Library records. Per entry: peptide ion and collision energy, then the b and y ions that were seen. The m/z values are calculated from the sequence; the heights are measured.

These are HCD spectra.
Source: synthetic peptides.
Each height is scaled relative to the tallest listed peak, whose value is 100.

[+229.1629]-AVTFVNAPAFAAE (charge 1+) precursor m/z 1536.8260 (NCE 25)
301.21 2 b1
400.28 10 b2
501.32 7 b3
605.29 11 y6
648.39 16 b4
676.33 3 y7
747.46 38 b5
861.50 35 b6
932.54 100 b7
1100.63 11 b9
1247.70 16 b10
1318.74 14 b11
1389.77 11 b12

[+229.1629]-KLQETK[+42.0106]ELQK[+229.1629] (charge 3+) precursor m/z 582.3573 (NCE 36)
376.28 100 y1
471.35 49 b2
504.33 85 y2
564.83 4 b7++
599.41 34 b3
617.42 65 y3
728.45 41 b4
746.46 47 y4
829.50 31 b5
916.57 9 y5
1128.65 5 b7

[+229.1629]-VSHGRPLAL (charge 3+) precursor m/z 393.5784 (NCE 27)
132.10 37 y1
203.14 9 y2
277.17 8 b3++
305.68 1 b4++
329.24 6 b1
382.23 6 y7++
383.73 15 b5++
413.28 1 y4
416.27 21 b2
425.75 1 y8++
432.26 4 b6++
488.80 64 b7++
524.32 100 b8++
569.38 2 y5
626.40 26 y6

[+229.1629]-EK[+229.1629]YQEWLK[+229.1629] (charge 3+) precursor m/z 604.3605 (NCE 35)
358.74 20 b2++
359.21 20 b1
376.28 76 y1
440.27 24 b3++
489.36 61 y2
504.30 53 b4++
568.82 100 b5++
661.86 46 b6++
675.44 58 y3
716.47 8 b2
718.40 26 b7++
726.93 22 y7++
804.48 36 y4
879.53 6 b3
932.54 17 y5
1007.59 9 b4
1095.60 14 y6
1136.64 22 b5
1322.71 9 b6
1435.80 4 b7

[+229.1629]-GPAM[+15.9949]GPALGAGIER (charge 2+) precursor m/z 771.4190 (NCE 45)
175.12 100 y1
287.19 63 b1
304.16 9 y2
384.24 16 b2
417.25 5 y3
455.28 39 b3
474.27 9 y4
545.30 11 y5
602.32 23 b4
659.34 14 b5
715.41 9 y7
786.45 3 y8
827.43 5 b7
883.50 13 y9
940.51 29 b8
997.53 4 b9

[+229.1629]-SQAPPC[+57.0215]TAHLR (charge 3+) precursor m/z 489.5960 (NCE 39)
175.12 10 y1
213.13 3 y3++
248.65 1 y4++
288.20 5 y2
317.20 7 b1
379.19 2 y6++
425.26 6 y3
427.72 9 y7++
445.26 63 b2
476.25 9 y8++
496.30 10 y4
516.30 100 b3
597.35 19 y5
613.35 1 b4
757.38 17 y6
854.43 40 y7
951.48 4 y8

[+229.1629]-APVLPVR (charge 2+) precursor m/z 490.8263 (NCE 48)
175.12 100 y1
301.21 92 b1
371.24 30 y3
398.26 28 b2
484.32 12 y4
497.33 83 b3
583.39 10 y5
610.41 51 b4
680.45 28 y6

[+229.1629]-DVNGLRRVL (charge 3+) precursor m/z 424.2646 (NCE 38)
132.10 12 y1
231.17 3 y2
272.19 1 y4++
328.73 1 y5++
345.20 100 b1
357.24 4 y6++
414.26 8 y7++
442.76 14 b6++
444.27 72 b2
463.80 52 y8++
520.81 3 b7++
615.33 24 b4
728.41 4 b5
884.52 1 b6

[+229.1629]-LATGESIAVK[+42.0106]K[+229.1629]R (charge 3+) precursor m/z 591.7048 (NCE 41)
175.12 79 y1
343.25 77 b1
351.74 12 y3++
401.28 7 y4++
414.29 47 b2
436.80 15 y5++
493.34 13 y6++
515.34 61 b3
532.38 12 y2
536.86 44 y7++
572.36 37 b4
629.89 21 y9++
680.41 46 y10++
701.40 80 b5
715.93 88 y11++
788.44 100 b6
800.00 44 b11++
801.55 18 y4
872.59 38 y5
901.52 25 b7
972.56 30 b8
985.67 9 y6
1071.62 6 b9
1072.70 21 y7
1241.73 7 b10
1258.77 26 y9
1359.82 10 y10
1430.85 9 y11

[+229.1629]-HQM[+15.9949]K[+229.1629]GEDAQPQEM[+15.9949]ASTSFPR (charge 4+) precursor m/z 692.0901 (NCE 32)
175.12 1 y1
272.17 6 y2
367.23 2 b1
395.89 1 b6+++
419.24 4 y3
434.23 7 b7+++
456.72 1 y8++
457.91 9 b8+++
500.59 20 b9+++
506.27 6 y4
532.95 5 b10+++
575.63 4 b11+++
607.32 11 y5
618.65 12 b12+++
633.79 28 y11++
650.84 12 b7++
667.66 4 b13+++
686.36 19 b8++
691.34 2 b14+++
694.35 22 y6
750.39 100 b9++
765.39 19 y7
862.94 8 b11++
912.42 8 y8
927.46 3 b12++
1041.47 10 y9
1169.53 1 y10
1266.58 3 y11